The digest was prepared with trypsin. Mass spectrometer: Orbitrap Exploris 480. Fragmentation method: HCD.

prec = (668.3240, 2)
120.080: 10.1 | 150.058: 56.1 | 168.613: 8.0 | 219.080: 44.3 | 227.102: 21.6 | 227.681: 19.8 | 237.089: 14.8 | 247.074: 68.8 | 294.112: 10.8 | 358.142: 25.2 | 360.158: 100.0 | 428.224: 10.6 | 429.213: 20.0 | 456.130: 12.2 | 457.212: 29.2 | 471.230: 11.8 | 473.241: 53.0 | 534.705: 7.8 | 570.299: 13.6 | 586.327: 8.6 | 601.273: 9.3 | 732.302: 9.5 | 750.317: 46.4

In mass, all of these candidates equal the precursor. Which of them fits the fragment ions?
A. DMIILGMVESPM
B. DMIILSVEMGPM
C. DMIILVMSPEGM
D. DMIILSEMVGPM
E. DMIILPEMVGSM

Candidate E: DMIILPEMVGSM. Looking at matched b and y ions, we get 6 for A, 6 for B, 6 for C, 6 for D and 8 for E.

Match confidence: high, 99%
Assigned peaks: 360.158 -> b3+ | 247.074 -> b2+ | 150.058 -> y1+ | 473.241 -> b4+ | 750.317 -> y7+ | 219.080 -> a2+ | 457.212 -> int PEMV | 358.142 -> int PEM | 227.102 -> int PE | 237.089 -> y2+ | 294.112 -> y3+ | 732.302 -> y7-H2O+ | 586.327 -> b5+